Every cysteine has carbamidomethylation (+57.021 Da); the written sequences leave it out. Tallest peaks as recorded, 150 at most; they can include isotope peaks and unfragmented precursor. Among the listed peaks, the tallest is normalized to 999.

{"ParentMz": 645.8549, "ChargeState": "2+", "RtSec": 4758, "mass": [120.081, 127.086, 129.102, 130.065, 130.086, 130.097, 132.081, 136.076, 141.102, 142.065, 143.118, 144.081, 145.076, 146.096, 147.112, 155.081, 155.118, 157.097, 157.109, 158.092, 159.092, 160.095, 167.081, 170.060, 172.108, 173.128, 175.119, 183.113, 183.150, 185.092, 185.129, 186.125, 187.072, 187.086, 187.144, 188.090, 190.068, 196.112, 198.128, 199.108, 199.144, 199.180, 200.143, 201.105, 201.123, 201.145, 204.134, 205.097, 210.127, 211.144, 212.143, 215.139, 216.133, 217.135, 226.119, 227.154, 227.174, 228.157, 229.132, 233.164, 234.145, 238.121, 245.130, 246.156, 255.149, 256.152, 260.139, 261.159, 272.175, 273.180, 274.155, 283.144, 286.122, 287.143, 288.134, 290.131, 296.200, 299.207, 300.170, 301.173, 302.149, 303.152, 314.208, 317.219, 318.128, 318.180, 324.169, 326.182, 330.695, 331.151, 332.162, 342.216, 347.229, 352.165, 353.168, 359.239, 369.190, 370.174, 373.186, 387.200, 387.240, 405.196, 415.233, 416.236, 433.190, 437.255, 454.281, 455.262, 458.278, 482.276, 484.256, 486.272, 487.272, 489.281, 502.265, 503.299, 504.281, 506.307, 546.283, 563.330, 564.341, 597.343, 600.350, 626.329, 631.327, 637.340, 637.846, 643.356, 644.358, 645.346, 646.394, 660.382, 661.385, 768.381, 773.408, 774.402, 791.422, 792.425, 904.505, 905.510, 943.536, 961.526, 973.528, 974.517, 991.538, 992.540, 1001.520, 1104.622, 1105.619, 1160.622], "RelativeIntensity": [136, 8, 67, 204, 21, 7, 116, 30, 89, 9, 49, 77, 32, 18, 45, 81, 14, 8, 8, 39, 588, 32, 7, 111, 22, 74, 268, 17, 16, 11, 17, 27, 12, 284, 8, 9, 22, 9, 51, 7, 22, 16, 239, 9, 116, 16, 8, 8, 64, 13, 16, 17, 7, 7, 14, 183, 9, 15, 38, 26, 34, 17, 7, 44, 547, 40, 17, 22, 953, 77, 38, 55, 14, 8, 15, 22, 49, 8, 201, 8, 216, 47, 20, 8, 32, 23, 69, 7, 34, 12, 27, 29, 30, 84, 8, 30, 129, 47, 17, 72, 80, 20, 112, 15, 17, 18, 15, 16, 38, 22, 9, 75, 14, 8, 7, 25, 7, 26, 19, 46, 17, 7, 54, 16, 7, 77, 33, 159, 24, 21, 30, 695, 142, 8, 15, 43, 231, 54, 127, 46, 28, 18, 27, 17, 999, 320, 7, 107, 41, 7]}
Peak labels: 175.119 y1 +R, 246.156 y2 +A, 359.239 y3 +L, 506.307 y4 +F, 563.330 y5 +G, 660.382 y6 +P, 330.695 y6++, 791.422 y7 +M, 904.505 y8 +L, 991.538 y9 +S, 1104.622 y10 +I, 300.170 b2 +WI, 387.200 b3 +S, 631.327 b5 +LM, 157.109 y1-H2O, 158.092 y1-NH3, 229.132 y2-NH3, 342.216 y3-NH3, 489.281 y4-NH3, 643.356 y6-NH3, 774.402 y7-NH3, 973.528 y9-H2O, 974.517 y9-NH3, 369.190 b3-H2O, 482.276 b4-H2O, 272.175 a2, 637.340 p-NH3++, 127.086 int(PG-CO), 155.081 int(PG), 173.128 int(IS-CO), 183.113 int(IS-H2O), 185.129 int(LA), 201.123 int(IS), 205.097 int(GF), 217.135 int(LM-CO), 233.164 int(FL-CO), 245.130 int(LM), 261.159 int(FL), 286.122 int(MPG), 302.149 int(PGF), 314.208 int(ISL), 318.180 int(GFL), 332.162 int(SLM), 415.233 int(PGFL), 433.190 int(MPGF), 486.272 int(PGFLA), 120.081 imm(F), 159.092 imm(W), 160.095 imm(W) M+1, 273.180 a2 M+1, 301.173 b2 M+1, 303.152 int(PGF) M+1, 416.236 int(PGFL) M+1, 487.272 int(PGFLA) M+1, 637.846 p-NH3++ M+1, 644.358 y6-NH3 M+1, 661.385 y6 M+1, 792.425 y7 M+1, 905.510 y8 M+1, 992.540 y9 M+1, 1105.619 y10 M+1
ID: WISLMPGFLAR
Confidence in the match: 0.99
Modifications: none; Formula: C62H95N15O13S; Theoretical neutral mass: 1289.6954 Da; Error: -0.2 ppm; From protein: Lipoprotein, putative (TDE_2540, Q73JX3); Protein positions: 815-825; Precursor neutral mass: 1289.695 Da; Order not fixed by the main ion series: none

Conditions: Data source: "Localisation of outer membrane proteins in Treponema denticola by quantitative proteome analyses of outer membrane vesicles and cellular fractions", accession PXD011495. Sampled organism(s): Treponema denticola ATCC 35405. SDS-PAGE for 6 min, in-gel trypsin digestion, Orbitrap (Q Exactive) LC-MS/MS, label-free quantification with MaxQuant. The proteins underwent trypsin digestion. Spectra from Q Exactive.